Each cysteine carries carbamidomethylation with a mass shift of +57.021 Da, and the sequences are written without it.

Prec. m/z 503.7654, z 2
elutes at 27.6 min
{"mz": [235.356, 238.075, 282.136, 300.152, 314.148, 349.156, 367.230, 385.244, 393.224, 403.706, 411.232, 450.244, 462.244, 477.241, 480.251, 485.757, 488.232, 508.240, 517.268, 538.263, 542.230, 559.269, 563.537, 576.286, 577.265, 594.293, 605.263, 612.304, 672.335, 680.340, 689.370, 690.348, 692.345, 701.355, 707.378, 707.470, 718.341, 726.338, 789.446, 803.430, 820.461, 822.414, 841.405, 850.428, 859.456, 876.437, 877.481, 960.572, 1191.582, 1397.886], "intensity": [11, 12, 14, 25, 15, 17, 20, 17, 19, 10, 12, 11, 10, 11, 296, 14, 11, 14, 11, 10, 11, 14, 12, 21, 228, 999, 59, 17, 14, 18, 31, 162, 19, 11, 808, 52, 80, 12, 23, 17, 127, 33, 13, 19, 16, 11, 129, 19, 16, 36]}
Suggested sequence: EGLLNSFAR (99%)
PTMs: none
Elemental formula: C44H71N13O14
Precursor error: -8.0 ppm
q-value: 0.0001
Source protein: Phosphatidate phosphatase APP1 catalytic domain-containing protein (PDIGIT_LOCUS8128, A0A9W4UHE5)
Protein positions: 309-317
Organism: Periconia digitata
Precursor neutral mass: 1005.516 Da
Fragment annotation:
300.152	b_3
393.224	y_3
462.244	y_4-H2O
480.251	y_4
576.286	y_5-H2O
577.265	y_5-NH3
594.293	y_5
689.370	y_6-H2O
690.348	y_6-NH3
707.378	y_6
803.430	y_7-NH3
820.461	y_7
877.481	y_8

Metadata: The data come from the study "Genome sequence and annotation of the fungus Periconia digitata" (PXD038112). Biological source: Periconia digitata. Sample details: strain: Y3 (CNCM I-4278); material: mycelium. Protease used: trypsin. The instrument used was timsTOF Pro.